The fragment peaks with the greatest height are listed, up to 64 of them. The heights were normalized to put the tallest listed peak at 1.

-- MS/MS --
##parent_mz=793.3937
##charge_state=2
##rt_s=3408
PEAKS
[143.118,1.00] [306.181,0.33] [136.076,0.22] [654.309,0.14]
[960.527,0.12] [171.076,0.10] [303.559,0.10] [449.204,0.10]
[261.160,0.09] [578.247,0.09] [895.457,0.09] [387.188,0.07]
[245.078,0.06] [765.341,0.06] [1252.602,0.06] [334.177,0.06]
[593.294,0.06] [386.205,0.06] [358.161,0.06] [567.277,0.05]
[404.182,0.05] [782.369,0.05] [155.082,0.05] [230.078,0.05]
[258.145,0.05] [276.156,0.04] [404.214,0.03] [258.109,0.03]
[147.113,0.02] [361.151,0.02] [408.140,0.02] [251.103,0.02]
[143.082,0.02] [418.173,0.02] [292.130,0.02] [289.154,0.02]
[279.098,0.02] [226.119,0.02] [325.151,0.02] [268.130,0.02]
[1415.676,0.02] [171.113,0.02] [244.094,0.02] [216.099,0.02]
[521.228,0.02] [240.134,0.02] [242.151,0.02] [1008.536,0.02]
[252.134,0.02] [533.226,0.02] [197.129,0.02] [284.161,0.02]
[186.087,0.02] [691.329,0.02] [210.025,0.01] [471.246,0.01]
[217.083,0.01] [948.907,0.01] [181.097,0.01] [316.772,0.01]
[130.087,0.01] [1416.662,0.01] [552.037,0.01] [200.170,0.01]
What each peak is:
  143.118 a1
  306.181 a2
  136.076 immonium Y
  654.309 y5
  449.204 b3
  578.247 b4
  895.457 y7
  387.188 y3-NH3
  245.078 internal DE
  765.341 y6-NH3
  1252.602 y10
  334.177 b2
  386.205 y3-H2O
  358.161 internal DEL
  567.277 y4
  782.369 y6
  258.145 y2-H2O
  276.156 y2
  404.214 y3
  258.109 internal QE
  147.113 y1
  408.140 internal YDE
  251.103 internal SY
  292.130 internal YQ
  279.098 internal YD
  1415.676 y11
  171.113 b1
  216.099 internal QS
  521.228 internal YDEL
  242.151 internal LQ
  1008.536 y8
  691.329 b5
  471.246 internal DELL
  217.083 internal DE-CO
  130.087 y1-NH3
Leading candidate: [Carbamidomethyl]-LYDELLQSYQEK (probable, 90%)
PTMs: carbamidomethylation on the N-terminus; Elemental formula: C71H108N16O25; Theoretical neutral mass: 1584.7672 Da; Intensity explained: 75%; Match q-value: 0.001; Protein: Clusterin (CLU, Q29482); Location: 340-351; Neutral mass: 1584.773 Da

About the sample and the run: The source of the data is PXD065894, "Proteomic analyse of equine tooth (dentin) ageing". Species sampled: Equus caballus. Dentin powder decalcified with EDTA, then guanidine hydrochloride extraction, dialysis, trypsin digestion, C18 ZipTip desalting; nano-LC C18 90 min gradient, Q Exactive HF DDA top16 HCD, label-free quantification. Sample details: material: dentin. Digested with trypsin. The measurements were made on Q Exactive HF.